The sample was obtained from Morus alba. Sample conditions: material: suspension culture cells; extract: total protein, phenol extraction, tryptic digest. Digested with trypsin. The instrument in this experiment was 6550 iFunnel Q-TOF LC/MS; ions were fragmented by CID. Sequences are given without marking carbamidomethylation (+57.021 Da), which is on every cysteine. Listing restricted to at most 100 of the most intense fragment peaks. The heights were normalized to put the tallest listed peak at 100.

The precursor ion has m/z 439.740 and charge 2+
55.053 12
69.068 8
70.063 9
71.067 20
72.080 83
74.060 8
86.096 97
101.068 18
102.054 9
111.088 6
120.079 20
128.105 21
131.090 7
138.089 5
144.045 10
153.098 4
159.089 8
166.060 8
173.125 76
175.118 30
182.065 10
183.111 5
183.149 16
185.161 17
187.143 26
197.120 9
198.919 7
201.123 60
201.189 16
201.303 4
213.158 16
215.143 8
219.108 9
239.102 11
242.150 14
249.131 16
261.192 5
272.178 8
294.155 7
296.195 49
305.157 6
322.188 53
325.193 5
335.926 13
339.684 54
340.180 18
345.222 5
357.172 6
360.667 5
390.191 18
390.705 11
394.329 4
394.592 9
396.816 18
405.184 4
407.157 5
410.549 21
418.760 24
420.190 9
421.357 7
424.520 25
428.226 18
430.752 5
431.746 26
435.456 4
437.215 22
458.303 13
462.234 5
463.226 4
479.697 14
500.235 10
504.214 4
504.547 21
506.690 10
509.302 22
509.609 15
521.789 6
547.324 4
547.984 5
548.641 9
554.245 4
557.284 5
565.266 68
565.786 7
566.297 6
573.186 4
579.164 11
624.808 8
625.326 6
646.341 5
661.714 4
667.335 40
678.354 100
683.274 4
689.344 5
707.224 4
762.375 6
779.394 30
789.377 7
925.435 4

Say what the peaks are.
175.118	y1 +R
322.188	y2 +F
437.215	y3 +D
565.266	y4 +Q
678.354	y5 +I
339.684	y5 2+
779.394	y6 +T
201.123	b2 +VT
557.284	b5 +IQD
305.157	y2-NH3
420.190	y3-NH3
762.375	y6-NH3
183.111	b2-H2O
296.195	b3-H2O
173.125	a2
242.150	internal IQ
72.080	V immonium
74.060	T immonium
86.096	L/I immonium
120.079	F immonium

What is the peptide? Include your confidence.
VTIQDFR 99%

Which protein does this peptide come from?
DEK-C domain-containing protein (L484_003140, W9SBG9, Morus notabilis), residues 105 to 111.

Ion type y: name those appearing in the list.
y1, y2, y3, y4, y5 and y6.

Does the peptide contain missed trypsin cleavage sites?
Zero missed sites.

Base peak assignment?
m/z 678.354 is identified as y5, representing the last 5 residues (IQDFR), charge 1+.